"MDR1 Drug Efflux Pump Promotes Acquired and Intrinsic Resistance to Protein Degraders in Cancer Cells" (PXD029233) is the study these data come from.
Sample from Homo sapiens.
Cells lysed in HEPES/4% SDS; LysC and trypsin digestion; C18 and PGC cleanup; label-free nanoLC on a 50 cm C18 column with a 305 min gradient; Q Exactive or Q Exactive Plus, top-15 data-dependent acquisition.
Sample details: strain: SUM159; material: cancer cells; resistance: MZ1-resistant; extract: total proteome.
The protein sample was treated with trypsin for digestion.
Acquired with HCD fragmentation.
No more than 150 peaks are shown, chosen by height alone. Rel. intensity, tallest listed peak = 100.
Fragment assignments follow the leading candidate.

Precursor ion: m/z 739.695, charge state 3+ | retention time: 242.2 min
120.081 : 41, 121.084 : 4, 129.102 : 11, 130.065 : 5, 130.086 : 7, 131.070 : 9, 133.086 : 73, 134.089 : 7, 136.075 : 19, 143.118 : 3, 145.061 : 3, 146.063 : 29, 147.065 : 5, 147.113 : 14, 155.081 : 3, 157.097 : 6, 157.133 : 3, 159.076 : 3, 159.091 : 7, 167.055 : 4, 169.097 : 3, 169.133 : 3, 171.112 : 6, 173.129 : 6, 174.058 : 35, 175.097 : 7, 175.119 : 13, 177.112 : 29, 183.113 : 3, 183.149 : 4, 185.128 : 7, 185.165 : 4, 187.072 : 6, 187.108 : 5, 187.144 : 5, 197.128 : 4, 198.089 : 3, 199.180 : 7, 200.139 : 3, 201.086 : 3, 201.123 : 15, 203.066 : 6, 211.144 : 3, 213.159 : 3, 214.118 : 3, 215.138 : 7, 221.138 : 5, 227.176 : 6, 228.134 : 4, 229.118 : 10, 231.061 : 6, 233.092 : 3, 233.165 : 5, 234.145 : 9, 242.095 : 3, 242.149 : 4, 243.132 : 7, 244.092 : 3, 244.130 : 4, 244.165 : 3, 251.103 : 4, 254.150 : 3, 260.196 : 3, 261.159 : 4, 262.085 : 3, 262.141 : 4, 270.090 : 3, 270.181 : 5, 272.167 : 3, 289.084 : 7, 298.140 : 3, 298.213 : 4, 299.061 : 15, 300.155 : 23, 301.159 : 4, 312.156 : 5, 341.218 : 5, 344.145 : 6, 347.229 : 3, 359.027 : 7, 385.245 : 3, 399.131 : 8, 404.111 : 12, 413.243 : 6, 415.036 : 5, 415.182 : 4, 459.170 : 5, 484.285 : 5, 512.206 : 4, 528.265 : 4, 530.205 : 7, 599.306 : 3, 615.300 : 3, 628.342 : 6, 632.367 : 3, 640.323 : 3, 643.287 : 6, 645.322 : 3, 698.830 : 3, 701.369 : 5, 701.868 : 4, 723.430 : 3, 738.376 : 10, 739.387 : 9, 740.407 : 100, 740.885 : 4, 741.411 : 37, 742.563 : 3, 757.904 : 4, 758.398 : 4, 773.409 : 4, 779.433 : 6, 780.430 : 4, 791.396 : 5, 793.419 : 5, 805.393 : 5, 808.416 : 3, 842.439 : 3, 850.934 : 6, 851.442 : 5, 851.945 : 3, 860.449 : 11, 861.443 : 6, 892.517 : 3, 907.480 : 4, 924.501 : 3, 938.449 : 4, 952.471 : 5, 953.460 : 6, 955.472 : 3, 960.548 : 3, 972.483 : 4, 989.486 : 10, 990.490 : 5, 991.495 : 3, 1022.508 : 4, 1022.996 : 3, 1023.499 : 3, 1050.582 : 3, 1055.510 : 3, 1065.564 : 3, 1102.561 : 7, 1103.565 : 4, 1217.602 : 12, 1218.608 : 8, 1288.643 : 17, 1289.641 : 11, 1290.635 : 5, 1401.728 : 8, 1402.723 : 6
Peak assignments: 147.113 is y1 +K, 234.145 is y2 +S, 347.229 is y3 +I, 484.285 is y4 +H, 773.409 is y7 +TTS, 860.449 is y8 +S, 989.486 is y9 +E, 1102.561 is y10 +L, 1217.602 is y11 +D, 1288.643 is y12 +A, 1401.728 is y13 +L, 701.369 is y13^2, 757.904 is y14^2 +L, 793.419 is y15^2 +A, 850.934 is y16^2 +D, 907.480 is y17^2 +L, 1022.508 is y19^2 +DD, 174.058 is b1 +[Acetyl]-M, 289.084 is b2 +D, 404.111 is b3 +D, 129.102 is y1-H2O, 130.086 is y1-NH3, 842.439 is y8-H2O, 146.063 is a1, 298.213 is internal-ALL, 300.155 is internal-LDA, 344.145 is internal-DDL, 415.182 is internal-DLDA, 459.170 is internal-DDLD, 147.065 is a1 13C, 301.159 is internal-LDA 13C, 701.868 is y13^2 13C, 851.442 is y16^2 13C, 851.945 is y16^2 13C2, 990.490 is y9 13C, 991.495 is y9 13C2, 1103.565 is y10 13C, 1218.608 is y11 13C, 1289.641 is y12 13C, 1290.635 is y12 13C2, 1402.723 is y13 13C
ID: [Acetyl]-MDDLDALLADLESTTSHISK [very strong, 99%]
Modified residues: acetylation on the N-terminus
Explained intensity: 30%
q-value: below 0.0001
Protein's organism: Homo sapiens
Precursor neutral mass: 2216.063 Da
Residues whose order the peaks leave open: T14-S16